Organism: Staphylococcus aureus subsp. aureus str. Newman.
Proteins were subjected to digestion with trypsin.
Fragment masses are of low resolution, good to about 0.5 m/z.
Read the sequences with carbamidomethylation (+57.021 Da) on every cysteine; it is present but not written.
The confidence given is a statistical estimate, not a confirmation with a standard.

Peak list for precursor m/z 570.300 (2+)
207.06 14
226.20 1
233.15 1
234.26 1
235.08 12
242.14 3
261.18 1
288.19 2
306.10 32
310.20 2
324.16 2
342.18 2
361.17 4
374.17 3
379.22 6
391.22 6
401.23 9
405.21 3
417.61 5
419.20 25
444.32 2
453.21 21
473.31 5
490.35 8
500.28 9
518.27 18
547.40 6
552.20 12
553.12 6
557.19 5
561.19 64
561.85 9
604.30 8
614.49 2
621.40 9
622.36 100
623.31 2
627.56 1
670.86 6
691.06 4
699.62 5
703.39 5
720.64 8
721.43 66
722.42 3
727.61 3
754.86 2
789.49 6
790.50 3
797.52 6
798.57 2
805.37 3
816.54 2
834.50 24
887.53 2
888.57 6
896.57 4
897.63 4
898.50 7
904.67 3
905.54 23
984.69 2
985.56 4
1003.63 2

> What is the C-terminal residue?
Lysine (K).

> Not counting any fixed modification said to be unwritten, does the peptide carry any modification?
Yes, list a heavy SILAC label on K11.

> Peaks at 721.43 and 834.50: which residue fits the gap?
Between the peaks lies a gap of 113.07, matching leucine or isoleucine (L/I), for which the residue mass is 113.08.

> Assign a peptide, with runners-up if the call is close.
SFALVGGEHSK(+8)
How sure: 0.99

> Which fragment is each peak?
242.14 y2; 379.22 y3; 622.36 y6; 721.43 y7; 834.50 y8; 905.54 y9; 453.21 y9(2+); 235.08 b2; 306.10 b3; 419.20 b4; 518.27 b5; 898.50 b9; 985.56 b10; 604.30 y6-18; 703.39 y7-18; 887.53 y9-18; 888.57 y9-17; 288.19 b3-18; 401.23 b4-18; 500.28 b5-18; 207.06 a2; 391.22 a4; 490.35 a5 or y4-18; 561.19 parent-18(2+); 623.31 y6+i; 722.42 y7+i

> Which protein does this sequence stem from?
Catabolite control protein A (ccpA, P67655), residues 179 to 189.

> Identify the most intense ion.
Assignment for m/z 622.36: y6, i.e. the last 6 residues (GGEHSK), charge 1+.

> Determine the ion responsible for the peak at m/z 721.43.
m/z 721.43 is y7: the last 7 residues (VGGEHSK), charge 1+.